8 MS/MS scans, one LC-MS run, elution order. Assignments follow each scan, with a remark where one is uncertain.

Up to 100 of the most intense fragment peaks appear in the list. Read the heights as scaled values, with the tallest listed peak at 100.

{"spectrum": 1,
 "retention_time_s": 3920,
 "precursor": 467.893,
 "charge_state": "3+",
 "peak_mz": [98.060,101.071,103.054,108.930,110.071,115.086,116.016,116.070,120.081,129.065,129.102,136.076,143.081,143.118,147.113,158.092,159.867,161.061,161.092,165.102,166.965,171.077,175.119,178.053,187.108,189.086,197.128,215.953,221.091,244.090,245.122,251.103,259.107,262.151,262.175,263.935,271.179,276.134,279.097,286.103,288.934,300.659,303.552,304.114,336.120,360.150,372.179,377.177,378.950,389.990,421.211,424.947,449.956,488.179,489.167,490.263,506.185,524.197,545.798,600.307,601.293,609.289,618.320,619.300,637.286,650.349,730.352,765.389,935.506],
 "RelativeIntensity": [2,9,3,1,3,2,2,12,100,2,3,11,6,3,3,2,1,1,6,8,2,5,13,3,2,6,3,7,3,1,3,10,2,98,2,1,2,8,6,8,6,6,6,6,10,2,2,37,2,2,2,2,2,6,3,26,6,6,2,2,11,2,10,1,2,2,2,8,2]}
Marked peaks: y1 +R = 175.12 | y2 +S = 262.15 | y3 +N[Deamidated] = 377.18 | y4 +I = 490.26 | y5 +Q = 618.32 | y6 +F = 765.39 | b2 +ST = 189.09 | b3 +D = 304.11 | b5 +YG = 524.20 | b6 +I = 637.29 | y1-NH3 = 158.09 | y2-NH3 = 245.12 | y3-NH3 = 360.15 | y5-H2O = 600.31 | y5-NH3 = 601.29 | y5-H2O^2+ = 300.66 | b2-H2O = 171.08 | b3-H2O = 286.10 | b5-H2O = 506.19 | a2 = 161.09 | a6 = 609.29 | internal YG = 221.09 | internal DY-CO = 251.10 | internal FQ = 276.13 | internal DY = 279.10 | internal DYG = 336.12 | immonium Q = 101.07 | immonium F = 120.08 | immonium Y = 136.08
Proposed peptides: {"STDYGIFQIN[Deamidated]SR": "99%"}

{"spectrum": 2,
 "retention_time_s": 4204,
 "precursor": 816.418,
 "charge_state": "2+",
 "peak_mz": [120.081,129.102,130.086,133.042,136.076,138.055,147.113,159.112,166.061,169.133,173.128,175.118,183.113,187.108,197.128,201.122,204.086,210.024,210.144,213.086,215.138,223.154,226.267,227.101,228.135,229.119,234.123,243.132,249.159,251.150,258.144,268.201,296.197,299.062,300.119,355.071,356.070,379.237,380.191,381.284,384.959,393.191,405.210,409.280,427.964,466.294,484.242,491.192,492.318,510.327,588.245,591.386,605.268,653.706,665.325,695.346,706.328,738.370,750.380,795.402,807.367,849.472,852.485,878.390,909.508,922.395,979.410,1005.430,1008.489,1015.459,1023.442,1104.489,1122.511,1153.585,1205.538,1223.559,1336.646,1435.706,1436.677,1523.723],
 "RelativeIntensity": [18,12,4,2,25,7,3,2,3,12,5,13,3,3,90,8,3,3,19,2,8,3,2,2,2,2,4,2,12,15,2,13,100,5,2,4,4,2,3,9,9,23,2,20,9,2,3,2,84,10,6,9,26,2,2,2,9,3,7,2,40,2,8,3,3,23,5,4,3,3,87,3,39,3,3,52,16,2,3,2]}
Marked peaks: y1 +R = 175.12 | y3 +SM = 393.19 | y5 +PD = 605.27 | y7 +TT = 807.37 | y8 +D = 922.40 | y9 +T = 1023.44 | y10 +V = 1122.51 | y11 +T = 1223.56 | y12 +L = 1336.65 | y13 +V = 1435.71 | b2 +[Delta:H(2)C(2)]-LG = 197.13 | b3 +V = 296.20 | b4 +L = 409.28 | b5 +T = 510.33 | y4-NH3 = 491.19 | y5-NH3 = 588.25 | y9-H2O = 1005.43 | y10-H2O = 1104.49 | y11-H2O = 1205.54 | b5-H2O = 492.32 | b6-H2O = 591.39 | a2 = 169.13 | a3 = 268.20 | a4 = 381.28 | internal TV-CO = 173.13 | internal TV-H2O = 183.11 | internal TV = 201.12 | internal PD = 213.09 | internal LT = 215.14 | internal PDS = 300.12
Proposed peptides: {"[Delta:H(2)C(2)]-LGVLTVTDTTPDSMR": "90%"}

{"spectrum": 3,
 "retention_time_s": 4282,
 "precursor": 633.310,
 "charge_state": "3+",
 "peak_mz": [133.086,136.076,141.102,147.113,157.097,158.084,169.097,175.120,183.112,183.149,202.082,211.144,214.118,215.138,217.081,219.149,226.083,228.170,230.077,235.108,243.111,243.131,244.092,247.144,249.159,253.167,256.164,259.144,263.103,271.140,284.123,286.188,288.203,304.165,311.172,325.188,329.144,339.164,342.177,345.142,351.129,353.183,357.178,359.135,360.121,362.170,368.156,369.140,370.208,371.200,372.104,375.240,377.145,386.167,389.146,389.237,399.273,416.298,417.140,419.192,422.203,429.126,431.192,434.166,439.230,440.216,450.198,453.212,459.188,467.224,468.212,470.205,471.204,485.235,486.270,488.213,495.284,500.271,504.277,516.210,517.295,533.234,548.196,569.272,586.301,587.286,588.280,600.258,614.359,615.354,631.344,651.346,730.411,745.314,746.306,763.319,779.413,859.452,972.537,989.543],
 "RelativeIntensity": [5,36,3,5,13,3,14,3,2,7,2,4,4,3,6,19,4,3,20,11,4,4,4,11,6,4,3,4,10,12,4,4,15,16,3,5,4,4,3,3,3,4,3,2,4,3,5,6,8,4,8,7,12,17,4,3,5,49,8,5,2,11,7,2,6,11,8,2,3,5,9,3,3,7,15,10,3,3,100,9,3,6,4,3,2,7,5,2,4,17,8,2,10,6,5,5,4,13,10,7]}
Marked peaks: y1 +K = 147.11 | y3 +LE = 389.24 | y4 +Q = 517.30 | y5 +N = 631.34 | y6 +V = 730.41 | y7 +E = 859.45 | y8 +L = 972.54 | b2 +EN = 244.09 | b3 +L = 357.18 | b5 +EN = 600.26 | b6 +Y = 763.32 | y4-NH3 = 500.27 | b2-H2O = 226.08 | b3-H2O = 339.16 | b4-H2O = 468.21 | b6-H2O = 745.31 | b6-NH3 = 746.31 | immonium Y = 136.08
Proposed peptides: {"ENLENYYLEVNQLEK": "99%"}

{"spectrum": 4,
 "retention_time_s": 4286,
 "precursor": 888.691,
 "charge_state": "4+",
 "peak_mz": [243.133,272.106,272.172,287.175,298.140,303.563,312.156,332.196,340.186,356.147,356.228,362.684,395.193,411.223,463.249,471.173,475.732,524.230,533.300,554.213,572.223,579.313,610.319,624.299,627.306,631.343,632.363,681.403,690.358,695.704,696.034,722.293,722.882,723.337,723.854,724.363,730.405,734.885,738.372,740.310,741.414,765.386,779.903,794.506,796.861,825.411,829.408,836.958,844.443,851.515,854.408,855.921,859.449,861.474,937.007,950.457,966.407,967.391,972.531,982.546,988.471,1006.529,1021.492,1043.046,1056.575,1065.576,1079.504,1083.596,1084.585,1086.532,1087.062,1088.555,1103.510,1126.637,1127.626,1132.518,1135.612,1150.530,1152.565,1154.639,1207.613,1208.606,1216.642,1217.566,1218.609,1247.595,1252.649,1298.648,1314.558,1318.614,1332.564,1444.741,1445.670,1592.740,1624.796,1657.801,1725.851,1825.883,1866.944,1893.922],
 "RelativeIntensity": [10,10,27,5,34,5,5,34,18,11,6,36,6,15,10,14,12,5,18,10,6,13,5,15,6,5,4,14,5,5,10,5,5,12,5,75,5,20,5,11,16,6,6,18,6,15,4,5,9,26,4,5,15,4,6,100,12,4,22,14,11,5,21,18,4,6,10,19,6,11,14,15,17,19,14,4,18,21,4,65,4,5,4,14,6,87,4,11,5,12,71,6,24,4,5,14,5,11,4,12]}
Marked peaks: y2 +PR = 272.17 | y5 +PEE = 627.31 | y6 +P = 724.36 | y6^2+ = 362.68 | y8 +PE = 950.46 | y8^2+ = 475.73 | y9 +A = 1021.49 | y10 +E = 1150.53 | y11 +P = 1247.60 | y11^2+ = 624.30 | y12 +A = 1318.61 | y15 +PEL = 1657.80 | y15^2+ = 829.41 | y17 +PA = 1825.88 | b7 = 681.40 | b9 +LG = 851.52 | b10 +M = 982.55 | b11 +T = 1083.60 | b12 +A = 1154.64 | b16 = 1624.80 | b17 +T = 1725.85 | b19 +PA = 1893.92 | b23^2+ = 1152.57 | y10-H2O = 1132.52 | y16-H2O^2+ = 855.92 | b7-H2O^2+ = 332.20 | b11-H2O = 1065.58 | b11-H2O^2+ = 533.30 | b17-H2O^2+ = 854.41 | a12 = 1126.64 | internal EL = 243.13 | internal APE = 298.14 | internal PEL = 340.19 | internal PEE = 356.15 | internal PAPE = 395.19 | internal APEL = 411.22 | internal PEED = 471.17 | internal PEEDT = 572.22 | internal PAPELA = 579.31
Proposed peptides: {"RLGPVSALGMTAPEEDTPAPELAPEAPEPPEEPR selected as M+1": "90%"}

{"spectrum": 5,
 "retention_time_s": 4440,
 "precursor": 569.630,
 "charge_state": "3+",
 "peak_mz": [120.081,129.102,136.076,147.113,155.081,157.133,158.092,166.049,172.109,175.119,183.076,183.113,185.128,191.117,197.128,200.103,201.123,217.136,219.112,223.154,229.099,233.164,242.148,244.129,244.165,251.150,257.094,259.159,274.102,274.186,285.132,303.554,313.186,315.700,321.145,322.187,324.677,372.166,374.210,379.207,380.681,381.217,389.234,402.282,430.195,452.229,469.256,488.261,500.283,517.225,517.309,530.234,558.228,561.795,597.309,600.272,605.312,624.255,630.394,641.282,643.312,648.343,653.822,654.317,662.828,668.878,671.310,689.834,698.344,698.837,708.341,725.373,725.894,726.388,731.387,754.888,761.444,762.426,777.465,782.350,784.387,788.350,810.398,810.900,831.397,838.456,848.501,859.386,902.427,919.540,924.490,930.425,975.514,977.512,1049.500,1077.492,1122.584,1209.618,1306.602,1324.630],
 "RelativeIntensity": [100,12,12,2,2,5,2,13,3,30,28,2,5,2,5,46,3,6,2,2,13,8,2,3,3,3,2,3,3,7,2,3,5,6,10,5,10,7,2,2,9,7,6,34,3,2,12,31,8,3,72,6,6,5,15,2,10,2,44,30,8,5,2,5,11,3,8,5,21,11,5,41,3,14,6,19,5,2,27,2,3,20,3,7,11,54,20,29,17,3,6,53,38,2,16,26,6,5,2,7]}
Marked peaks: y1 +R = 175.12 | y2 +V = 274.19 | y3 +K = 402.28 | y4 +D = 517.31 | y4^2+ = 259.16 | y5 +I = 630.39 | y5^2+ = 315.70 | y6 +F = 777.47 | y6^2+ = 389.23 | y7 +A = 848.50 | y8 +A = 919.54 | y11^2+ +NRF = 668.88 | y12^2+ +N = 725.89 | b2 +C[Pyro-carbamidomethyl]L = 257.09 | b5 +NNR = 641.28 | b5^2+ = 321.15 | b6 +F = 788.35 | b7 +A = 859.39 | b7^2+ = 430.20 | b8 +A = 930.43 | b9 +F = 1077.49 | y1-NH3 = 158.09 | y4-NH3 = 500.28 | b5-NH3 = 624.26 | b12-H2O^2+ = 708.34 | a2 = 229.10 | a7 = 831.40 | a8 = 902.43 | a9 = 1049.50 | internal FA-CO = 191.12 | internal FA = 219.11 | internal DK = 244.13 | immonium F = 120.08
Proposed peptides: {"C[Pyro-carbamidomethyl]LNNRFAAFIDKVR": "75%", "something else": "25%"}

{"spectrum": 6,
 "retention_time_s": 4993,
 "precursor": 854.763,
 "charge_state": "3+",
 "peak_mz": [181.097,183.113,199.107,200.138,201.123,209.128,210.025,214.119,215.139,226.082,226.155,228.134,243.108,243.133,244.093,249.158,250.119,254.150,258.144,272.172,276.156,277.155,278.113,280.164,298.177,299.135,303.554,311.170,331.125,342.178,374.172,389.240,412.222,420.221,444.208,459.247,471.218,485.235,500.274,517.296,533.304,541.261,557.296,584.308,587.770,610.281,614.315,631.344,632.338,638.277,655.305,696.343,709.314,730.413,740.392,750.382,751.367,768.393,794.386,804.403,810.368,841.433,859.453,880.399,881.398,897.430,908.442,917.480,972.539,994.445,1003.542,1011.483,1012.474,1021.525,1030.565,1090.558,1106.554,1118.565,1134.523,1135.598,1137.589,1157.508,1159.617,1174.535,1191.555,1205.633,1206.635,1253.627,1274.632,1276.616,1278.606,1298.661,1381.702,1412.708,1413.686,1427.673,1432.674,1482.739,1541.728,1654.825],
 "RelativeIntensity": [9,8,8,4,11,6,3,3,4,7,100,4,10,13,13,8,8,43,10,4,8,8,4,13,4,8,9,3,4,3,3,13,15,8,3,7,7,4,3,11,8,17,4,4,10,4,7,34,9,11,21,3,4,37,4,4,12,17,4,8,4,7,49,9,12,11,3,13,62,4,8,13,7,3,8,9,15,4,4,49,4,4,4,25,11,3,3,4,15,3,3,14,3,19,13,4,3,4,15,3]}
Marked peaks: y2 +EK = 276.16 | y3 +L = 389.24 | y4 +Q = 517.30 | y5 +N = 631.34 | y6 +V = 730.41 | y7 +E = 859.45 | y8 +L = 972.54 | y9 +Y = 1135.60 | y10 +Y = 1298.66 | y11 +N = 1412.71 | y12 +E = 1541.73 | y13 +L = 1654.83 | y18^2+ = 1106.55 | b2 +[Delta:H(2)C(2)]-NI = 254.15 | b8 = 908.44 | b9 +L = 1021.53 | b12 +ENY = 1427.67 | y2-H2O = 258.14 | y4-NH3 = 500.27 | y5-NH3 = 614.32 | y7-H2O = 841.43 | y9-NH3 = 1118.57 | b5-H2O = 533.30 | a2 = 226.16 | internal PT-H2O = 181.10 | internal TV-H2O = 183.11 | internal PT = 199.11 | internal NL-CO = 200.14 | internal TV = 201.12 | internal VN = 214.12 | internal LE-CO = 215.14 | internal NE-H2O = 226.08 | internal NL = 228.13 | internal NQ = 243.11 | internal LE = 243.13 | internal NE = 244.09 | internal YL-CO = 249.16 | internal NY-CO = 250.12 | internal YL = 277.16 | internal NY = 278.11 | internal PTV-H2O = 280.16 | internal PTV = 298.18 | internal VNQ = 342.18 | internal PTVN = 412.22 | internal TVNE = 444.21 | internal NENL = 471.22 | internal NQLE = 485.24 | internal PTVNE = 541.26 | internal PTVNEN = 655.31
Proposed peptides: {"[Delta:H(2)C(2)]-NIPTVNENLENYYLEVNQLEK": "80%", "something else": "20%"}

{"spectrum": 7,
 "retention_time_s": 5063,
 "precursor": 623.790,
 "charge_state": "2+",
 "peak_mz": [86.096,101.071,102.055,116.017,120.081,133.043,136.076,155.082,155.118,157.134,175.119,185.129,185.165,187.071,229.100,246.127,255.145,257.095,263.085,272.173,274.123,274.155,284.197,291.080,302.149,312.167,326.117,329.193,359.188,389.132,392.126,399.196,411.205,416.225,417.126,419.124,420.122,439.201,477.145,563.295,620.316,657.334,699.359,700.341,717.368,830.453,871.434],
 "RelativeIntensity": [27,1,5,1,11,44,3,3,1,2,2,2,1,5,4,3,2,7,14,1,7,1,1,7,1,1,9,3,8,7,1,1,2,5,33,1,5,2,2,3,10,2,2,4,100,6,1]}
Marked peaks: y1 +R = 175.12 | y2 +P = 272.17 | y3 +G = 329.19 | y4 +S = 416.23 | y5 +F = 563.30 | y6 +G = 620.32 | y7 +P = 717.37 | y7^2+ = 359.19 | y8 +L = 830.45 | b2 +C[Pyro-carbamidomethyl]L = 257.10 | b3 +C[Carbamidomethyl] = 417.13 | y2-NH3 = 255.15 | y3-NH3 = 312.17 | y4-NH3 = 399.20 | y6-NH3^2+ = 302.15 | y7-H2O = 699.36 | y7-NH3 = 700.34 | a1 = 116.02 | a2 = 229.10 | a3 = 389.13 | internal PG = 155.08 | internal LC[Carbamidomethyl]-CO = 246.13 | internal LC[Carbamidomethyl] = 274.12 | immonium L/I = 86.10 | immonium F = 120.08 | immonium C(cam) = 133.04
Proposed peptides: {"C[Pyro-carbamidomethyl]LC[Carbamidomethyl]LPGFSGPR": "75%", "something else": "25%"}

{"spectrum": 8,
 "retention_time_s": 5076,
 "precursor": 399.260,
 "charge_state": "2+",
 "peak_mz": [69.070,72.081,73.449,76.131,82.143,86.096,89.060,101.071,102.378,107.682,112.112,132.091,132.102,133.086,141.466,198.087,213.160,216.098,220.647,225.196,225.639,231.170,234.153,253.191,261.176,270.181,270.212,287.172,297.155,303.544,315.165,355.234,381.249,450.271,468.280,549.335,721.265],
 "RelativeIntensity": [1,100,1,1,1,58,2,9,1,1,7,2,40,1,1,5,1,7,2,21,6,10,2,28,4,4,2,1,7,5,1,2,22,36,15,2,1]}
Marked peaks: y1 +I = 132.10 | y2 +V = 231.17 | b2 +[Delta:H(2)C(2)]-LL = 253.19 | b3 +Q = 381.25 | b4 +S = 468.28 | y2-H2O = 213.16 | b4-H2O = 450.27 | b5-H2O = 549.34 | a1 = 112.11 | a2 = 225.20 | internal QS-H2O = 198.09 | internal QS = 216.10 | internal QSV-H2O = 297.16 | internal QSV = 315.17 | immonium V = 72.08 | immonium L/I = 86.10 | immonium Q = 101.07
Proposed peptides: {"[Delta:H(2)C(2)]-LLQSVVI": "90%"}

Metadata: Species: Homo sapiens. The proteins had been digested by trypsin. Acquired on Q Exactive HF with HCD.